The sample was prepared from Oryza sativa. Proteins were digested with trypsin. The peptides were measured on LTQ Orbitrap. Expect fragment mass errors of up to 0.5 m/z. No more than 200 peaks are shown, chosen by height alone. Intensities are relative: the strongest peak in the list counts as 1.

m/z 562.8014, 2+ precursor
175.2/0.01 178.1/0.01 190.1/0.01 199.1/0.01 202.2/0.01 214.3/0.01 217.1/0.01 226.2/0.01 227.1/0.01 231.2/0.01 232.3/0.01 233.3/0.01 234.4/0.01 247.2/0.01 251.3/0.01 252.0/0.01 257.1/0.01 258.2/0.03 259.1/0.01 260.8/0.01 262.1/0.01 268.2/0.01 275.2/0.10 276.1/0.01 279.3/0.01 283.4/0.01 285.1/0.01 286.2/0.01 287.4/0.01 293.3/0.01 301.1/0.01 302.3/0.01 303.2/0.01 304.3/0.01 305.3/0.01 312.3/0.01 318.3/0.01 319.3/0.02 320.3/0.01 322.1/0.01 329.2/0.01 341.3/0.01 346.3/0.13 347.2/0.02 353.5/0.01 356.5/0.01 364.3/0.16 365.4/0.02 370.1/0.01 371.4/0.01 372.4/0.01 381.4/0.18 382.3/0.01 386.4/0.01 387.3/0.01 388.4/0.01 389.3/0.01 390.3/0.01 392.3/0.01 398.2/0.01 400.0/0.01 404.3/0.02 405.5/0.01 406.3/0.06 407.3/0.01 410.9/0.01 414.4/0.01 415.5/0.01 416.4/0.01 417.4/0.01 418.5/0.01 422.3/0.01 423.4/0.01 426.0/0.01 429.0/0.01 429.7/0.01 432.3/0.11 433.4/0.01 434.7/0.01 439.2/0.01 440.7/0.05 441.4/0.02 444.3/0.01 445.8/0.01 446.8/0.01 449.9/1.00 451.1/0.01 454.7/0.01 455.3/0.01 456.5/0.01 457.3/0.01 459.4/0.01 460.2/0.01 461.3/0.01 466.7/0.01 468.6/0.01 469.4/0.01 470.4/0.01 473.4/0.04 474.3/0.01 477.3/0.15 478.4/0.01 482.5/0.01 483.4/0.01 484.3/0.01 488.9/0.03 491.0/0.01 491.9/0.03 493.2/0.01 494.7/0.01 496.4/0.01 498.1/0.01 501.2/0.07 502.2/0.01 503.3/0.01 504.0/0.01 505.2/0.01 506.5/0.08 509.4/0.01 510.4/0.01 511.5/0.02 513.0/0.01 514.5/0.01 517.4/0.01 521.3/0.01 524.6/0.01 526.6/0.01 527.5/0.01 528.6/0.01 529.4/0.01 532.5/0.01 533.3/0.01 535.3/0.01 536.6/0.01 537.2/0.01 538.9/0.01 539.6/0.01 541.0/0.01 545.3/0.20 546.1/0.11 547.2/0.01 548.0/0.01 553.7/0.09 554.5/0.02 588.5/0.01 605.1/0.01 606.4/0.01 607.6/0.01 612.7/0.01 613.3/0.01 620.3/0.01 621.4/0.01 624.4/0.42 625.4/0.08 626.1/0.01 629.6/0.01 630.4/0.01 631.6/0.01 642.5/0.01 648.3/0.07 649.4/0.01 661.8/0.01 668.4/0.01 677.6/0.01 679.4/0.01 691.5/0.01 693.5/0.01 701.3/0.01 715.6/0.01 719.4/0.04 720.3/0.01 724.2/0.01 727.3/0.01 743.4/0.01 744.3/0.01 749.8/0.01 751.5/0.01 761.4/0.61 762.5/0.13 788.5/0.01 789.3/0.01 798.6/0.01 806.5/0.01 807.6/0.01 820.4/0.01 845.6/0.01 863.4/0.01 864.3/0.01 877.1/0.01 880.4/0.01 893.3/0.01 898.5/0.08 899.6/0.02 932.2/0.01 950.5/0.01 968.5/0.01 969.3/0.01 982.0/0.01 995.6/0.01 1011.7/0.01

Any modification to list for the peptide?
No, none to report.

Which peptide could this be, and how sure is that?
LLHHFASGSR (0.99)

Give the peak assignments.
319.3 is y3; 346.3 is b3-18; 364.3 is b3; 365.4 is b3 iso1; 381.4 is y7^2+; 406.3 is y4; 407.3 is y4 iso1; 432.3 is b8^2+; 440.7 is y8-18^2+; 449.9 is y8^2+; 473.4 is a4; 477.3 is y5; 478.4 is y5 iso1; 501.2 is b4; 502.2 is b4 iso1; 506.5 is y9^2+; 553.7 is parent-18^2+; 624.4 is y6; 625.4 is y6 iso1; 648.3 is b5; 649.4 is b5 iso1; 719.4 is b6; 720.3 is b6 iso1; 761.4 is y7; 762.5 is y7 iso1; 898.5 is y8; 899.6 is y8 iso1

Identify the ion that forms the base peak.
The ion y8^2+ gives the peak at m/z 449.9; it corresponds to the last 8 residues (HHFASGSR), charge 2+.

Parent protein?
E1 ubiquitin-activating enzyme (OsJ_34931, B9GBE8), residues 392 to 401; number of other genes with the same peptide: 1.